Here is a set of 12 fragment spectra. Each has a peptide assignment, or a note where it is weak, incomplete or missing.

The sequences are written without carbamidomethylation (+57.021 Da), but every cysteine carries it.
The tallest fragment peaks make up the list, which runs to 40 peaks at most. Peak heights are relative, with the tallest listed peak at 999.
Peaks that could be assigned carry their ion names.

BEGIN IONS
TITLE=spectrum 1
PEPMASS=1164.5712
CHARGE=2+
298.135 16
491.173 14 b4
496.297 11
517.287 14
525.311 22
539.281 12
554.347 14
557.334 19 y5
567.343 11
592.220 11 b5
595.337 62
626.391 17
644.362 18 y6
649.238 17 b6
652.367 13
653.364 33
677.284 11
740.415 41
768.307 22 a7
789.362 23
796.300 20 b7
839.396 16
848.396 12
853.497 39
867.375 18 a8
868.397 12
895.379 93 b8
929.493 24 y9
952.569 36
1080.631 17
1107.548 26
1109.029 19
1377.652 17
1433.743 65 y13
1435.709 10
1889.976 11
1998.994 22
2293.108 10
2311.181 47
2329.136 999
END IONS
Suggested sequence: CGLCTGFVPMYIGEVSPTALR
Estimated probability: 90%
PTMs: only the fixed ones
Precursor error: +7.1 ppm
Termini: one end was not made by the enzyme

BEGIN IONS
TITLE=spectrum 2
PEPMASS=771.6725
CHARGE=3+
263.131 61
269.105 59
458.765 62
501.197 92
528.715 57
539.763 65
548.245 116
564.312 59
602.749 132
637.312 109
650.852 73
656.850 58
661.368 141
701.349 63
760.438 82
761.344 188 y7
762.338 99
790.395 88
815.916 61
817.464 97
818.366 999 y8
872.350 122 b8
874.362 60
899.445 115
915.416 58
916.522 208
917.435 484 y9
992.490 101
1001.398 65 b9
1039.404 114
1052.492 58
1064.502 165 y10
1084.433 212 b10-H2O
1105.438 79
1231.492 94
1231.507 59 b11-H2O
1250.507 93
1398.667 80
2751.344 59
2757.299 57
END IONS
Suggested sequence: N[Deamidated]GYHGDLNETFFVGDVDEGAR
Estimated probability: 75%
Could also be: NGYHGDLN[Deamidated]ETFFVGDVDEGAR (10%)
Positional isomers that this scan does not fully resolve.

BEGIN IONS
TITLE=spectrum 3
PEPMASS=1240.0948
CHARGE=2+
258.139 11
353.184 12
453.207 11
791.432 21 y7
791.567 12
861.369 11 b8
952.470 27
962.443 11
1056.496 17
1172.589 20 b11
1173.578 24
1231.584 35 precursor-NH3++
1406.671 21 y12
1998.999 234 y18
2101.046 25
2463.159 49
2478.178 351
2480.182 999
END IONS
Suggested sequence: YSETPGPEVIVNNQCSTTNLQK
Estimated probability: 60%

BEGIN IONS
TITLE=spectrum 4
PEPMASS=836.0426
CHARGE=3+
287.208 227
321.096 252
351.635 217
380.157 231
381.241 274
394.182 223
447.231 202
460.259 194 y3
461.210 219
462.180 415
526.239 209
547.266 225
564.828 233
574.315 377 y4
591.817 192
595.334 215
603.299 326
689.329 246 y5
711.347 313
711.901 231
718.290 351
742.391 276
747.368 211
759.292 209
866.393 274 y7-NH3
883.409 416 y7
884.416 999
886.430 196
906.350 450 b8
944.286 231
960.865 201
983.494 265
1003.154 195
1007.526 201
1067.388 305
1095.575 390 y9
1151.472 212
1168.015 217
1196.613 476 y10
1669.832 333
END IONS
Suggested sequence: MWD[Dehydrated]VSTGM[Oxidation]CLMTLVGHDNWVR
Estimated probability: 10%
Could also be: M[Oxidation]WDVST[Dehydrated]GMCLMTLVGHDNWVR (10%); M[Oxidation]WD[Dehydrated]VSTGMCLMTLVGHDNWVR (5%); M[Oxidation]WDVS[Dehydrated]TGMCLMTLVGHDNWVR (5%)
Positional isomers that this scan does not fully resolve.

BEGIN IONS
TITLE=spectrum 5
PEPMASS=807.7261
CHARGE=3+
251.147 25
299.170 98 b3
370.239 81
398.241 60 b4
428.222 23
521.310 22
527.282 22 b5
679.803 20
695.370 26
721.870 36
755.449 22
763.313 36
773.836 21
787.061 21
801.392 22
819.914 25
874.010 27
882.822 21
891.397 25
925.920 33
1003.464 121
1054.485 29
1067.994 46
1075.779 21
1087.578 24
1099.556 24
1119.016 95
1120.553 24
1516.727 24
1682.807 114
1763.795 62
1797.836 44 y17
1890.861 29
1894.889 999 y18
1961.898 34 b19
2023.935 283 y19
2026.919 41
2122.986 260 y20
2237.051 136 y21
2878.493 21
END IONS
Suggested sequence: ALNVEPDGTGLTCSLAPNILSQL with a calcium ion in place of two protons (+37.947 Da) (unlocalised)
Estimated probability: 40%

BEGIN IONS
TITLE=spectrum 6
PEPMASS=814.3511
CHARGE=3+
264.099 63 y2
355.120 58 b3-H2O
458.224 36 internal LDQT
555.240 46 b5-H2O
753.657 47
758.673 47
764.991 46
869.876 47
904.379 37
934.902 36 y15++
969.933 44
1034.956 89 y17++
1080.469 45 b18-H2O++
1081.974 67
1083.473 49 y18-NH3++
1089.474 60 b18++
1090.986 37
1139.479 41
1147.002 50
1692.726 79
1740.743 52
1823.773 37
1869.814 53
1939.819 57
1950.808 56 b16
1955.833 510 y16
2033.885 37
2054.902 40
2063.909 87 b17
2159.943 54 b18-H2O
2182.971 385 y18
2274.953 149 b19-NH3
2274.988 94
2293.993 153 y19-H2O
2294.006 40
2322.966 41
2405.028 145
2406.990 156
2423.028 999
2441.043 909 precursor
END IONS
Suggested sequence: EENLSMHQMLDQTLLELNNM + a calcium ion in place of two protons (+37.947 Da) (site open)
Estimated probability: 40%

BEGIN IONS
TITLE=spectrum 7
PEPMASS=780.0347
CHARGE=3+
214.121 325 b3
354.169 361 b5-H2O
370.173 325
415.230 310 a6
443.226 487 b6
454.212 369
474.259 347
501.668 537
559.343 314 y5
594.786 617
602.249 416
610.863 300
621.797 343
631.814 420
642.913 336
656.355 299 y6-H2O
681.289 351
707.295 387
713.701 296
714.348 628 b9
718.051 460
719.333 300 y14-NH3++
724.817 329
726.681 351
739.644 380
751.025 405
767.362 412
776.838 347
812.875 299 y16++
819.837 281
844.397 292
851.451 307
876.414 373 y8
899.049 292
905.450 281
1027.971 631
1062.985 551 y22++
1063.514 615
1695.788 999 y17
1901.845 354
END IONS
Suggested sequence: AAAASAAEAGIATPGTEDSDDALLK with a sodium ion in place of a proton (+21.982 Da); the site is not settled
Estimated probability: 40%

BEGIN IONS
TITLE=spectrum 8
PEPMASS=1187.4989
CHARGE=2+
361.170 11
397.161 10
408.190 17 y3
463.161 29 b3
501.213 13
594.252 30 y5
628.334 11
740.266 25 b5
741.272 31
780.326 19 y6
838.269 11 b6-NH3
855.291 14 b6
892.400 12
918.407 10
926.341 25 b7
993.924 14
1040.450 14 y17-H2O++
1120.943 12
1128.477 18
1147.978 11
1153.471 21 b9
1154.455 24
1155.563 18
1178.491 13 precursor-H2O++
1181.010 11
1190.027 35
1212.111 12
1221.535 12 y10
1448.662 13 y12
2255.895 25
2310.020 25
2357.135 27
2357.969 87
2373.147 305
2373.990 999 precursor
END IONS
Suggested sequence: M[Oxidation]EWNYDAQVNAQQWADKCT
Estimated probability: 70%
Could also be: MEW[Oxidation]NYDAQVNAQQWADKCT (20%)
Positional isomers that this scan does not fully resolve.

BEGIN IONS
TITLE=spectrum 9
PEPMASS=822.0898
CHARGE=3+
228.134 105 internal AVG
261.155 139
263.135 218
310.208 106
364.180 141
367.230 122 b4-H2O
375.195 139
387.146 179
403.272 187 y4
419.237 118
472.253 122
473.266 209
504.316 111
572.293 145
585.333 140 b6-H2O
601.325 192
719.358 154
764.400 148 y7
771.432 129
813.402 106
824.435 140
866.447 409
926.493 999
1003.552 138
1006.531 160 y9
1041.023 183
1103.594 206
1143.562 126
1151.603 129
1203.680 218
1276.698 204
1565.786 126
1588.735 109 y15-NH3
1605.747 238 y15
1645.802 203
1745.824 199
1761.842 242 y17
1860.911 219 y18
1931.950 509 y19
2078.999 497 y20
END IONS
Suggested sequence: GITIFAVGVGNANQDELETMAGKK at M+1
Estimated probability: 90%
PTMs: none

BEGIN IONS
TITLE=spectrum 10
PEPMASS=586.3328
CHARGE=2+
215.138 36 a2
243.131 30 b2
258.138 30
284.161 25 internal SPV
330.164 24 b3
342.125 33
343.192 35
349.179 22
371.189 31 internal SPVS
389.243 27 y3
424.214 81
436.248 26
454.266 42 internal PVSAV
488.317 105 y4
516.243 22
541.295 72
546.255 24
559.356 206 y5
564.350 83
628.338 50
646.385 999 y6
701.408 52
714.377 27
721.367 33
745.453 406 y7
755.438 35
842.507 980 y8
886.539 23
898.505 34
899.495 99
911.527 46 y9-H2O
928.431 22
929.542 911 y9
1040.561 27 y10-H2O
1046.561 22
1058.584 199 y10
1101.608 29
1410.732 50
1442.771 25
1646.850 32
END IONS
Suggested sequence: IESPVSAVITR
Estimated probability: 99%
PTMs: none
Precursor error: -8.3 ppm
Termini: one end was not made by the enzyme

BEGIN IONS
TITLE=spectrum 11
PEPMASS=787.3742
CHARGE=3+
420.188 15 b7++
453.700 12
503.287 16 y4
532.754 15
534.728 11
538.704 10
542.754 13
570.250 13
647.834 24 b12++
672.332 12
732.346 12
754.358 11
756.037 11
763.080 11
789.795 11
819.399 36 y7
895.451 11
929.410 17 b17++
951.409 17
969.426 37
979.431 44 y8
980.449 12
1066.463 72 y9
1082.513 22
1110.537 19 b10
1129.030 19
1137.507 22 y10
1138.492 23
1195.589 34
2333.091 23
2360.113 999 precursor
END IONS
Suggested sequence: M[Oxidation]VRPNQD[Dehydrated]GTLIASCSNDQTVR
Estimated probability: 15%
Could also be: M[Oxidation]VRPNQDGT[Dehydrated]LIASCSNDQTVR (15%); MVRP[Oxidation]NQD[Dehydrated]GTLIASCSNDQTVR (5%)
Positional isomers that this scan does not fully resolve.

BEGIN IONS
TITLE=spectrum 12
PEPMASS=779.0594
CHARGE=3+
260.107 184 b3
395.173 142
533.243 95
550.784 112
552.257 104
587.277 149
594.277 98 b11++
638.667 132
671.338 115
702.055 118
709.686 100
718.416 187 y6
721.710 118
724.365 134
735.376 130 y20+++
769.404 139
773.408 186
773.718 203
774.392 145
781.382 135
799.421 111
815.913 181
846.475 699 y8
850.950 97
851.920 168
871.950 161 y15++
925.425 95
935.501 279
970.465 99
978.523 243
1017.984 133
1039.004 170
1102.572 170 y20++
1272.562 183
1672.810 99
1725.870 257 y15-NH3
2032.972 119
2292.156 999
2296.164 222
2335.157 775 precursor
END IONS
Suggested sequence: MGAYGLAHKEEK[Carbamyl]MGAMVVELK
Estimated probability: 35%

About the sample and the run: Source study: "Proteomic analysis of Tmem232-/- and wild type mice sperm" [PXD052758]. Species of origin: Mus musculus. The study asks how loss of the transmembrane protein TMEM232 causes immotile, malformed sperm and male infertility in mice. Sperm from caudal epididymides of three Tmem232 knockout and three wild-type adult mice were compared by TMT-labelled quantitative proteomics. Digestion was done with trypsin. Instrument = timsTOF Pro. The peak lists were processed by MaxQuant, which moves fragments of known charge to their 1+ m/z.